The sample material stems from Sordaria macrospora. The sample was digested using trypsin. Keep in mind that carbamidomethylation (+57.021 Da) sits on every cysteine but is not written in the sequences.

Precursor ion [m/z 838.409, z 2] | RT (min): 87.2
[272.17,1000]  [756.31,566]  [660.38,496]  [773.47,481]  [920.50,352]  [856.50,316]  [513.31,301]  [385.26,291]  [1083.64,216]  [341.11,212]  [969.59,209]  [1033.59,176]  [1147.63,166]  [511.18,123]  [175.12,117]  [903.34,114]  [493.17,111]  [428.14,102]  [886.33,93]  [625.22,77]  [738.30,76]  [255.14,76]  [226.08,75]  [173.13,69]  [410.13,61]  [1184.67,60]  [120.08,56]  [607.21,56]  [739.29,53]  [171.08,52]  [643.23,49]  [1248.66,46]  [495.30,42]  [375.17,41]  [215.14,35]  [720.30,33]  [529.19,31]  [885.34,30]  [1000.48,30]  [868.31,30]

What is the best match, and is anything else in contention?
{"[Gln->pyro-Glu]-QNDSTNLM[Oxidation]LFQIPR": "99%"}

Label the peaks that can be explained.
175.12 (y1), 272.17 (y2), 385.26 (y3), 513.31 (y4), 660.38 (y5), 773.47 (y6), 920.50 (y7), 1033.59 (y8), 1147.63 (y9), 1248.66 (y10), 226.08 (b2), 341.11 (b3), 428.14 (b4), 529.19 (b5), 643.23 (b6), 756.31 (b7), 903.34 (b8), 255.14 (y2-NH3), 495.30 (y4-H2O), 856.50 (y7-CH4SO), 969.59 (y8-CH4SO), 1083.64 (y9-CH4SO), 1184.67 (y10-CH4SO), 410.13 (b4-H2O), 511.18 (b5-H2O), 625.22 (b6-H2O), 738.30 (b7-H2O), 739.29 (b7-NH3), 885.34 (b8-H2O), 886.33 (b8-NH3), 375.17 (int. NLM[Oxidation]), 120.08 (Imm-F)